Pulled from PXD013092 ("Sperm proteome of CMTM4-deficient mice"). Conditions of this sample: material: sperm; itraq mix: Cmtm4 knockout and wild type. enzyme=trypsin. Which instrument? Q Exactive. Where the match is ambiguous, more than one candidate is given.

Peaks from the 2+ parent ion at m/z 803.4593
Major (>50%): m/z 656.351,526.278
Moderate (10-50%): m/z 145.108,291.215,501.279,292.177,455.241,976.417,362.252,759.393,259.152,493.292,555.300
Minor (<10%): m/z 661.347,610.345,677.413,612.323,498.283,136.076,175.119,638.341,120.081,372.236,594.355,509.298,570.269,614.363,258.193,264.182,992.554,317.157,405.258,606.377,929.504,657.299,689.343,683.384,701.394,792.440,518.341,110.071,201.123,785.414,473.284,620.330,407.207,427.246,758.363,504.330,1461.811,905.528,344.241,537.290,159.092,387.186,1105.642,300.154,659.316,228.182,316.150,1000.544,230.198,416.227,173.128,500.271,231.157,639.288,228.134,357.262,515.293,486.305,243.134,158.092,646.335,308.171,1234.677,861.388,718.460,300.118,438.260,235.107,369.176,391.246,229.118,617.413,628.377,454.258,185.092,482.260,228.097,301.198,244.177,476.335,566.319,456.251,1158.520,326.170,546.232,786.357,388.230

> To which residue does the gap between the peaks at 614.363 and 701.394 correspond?
The spacing of 87.031 matches serine (S), whose residue mass is 87.032.

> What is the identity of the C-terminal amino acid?
Residue: lysine (K).

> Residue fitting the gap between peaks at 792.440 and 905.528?
The residue mass of leucine or isoleucine (L/I) is 113.084, which matches the gap of 113.088.

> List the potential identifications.
(itraq4)-NLEISIDALMAK(itraq4) (0.99)

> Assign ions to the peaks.
145.11: whole tag | 231.16: a1 | 259.15: b1 | 291.22: y1 | 300.15: internal IDA | 316.15: internal SID | 344.24: a2 | 362.25: y2 | 372.24: b2 | 387.19: internal SIDA | 473.28: a3 | 493.29: y3 | 501.28: b3 | 606.38: y4 | 614.36: b4 | 677.41: y5 | 683.38: b5-H2O | 701.39: b5 | 792.44: y6 | 905.53: y7 | 929.50: b7 | 992.55: y8 | 1000.54: b8 | 1105.64: y9 | 1234.68: y10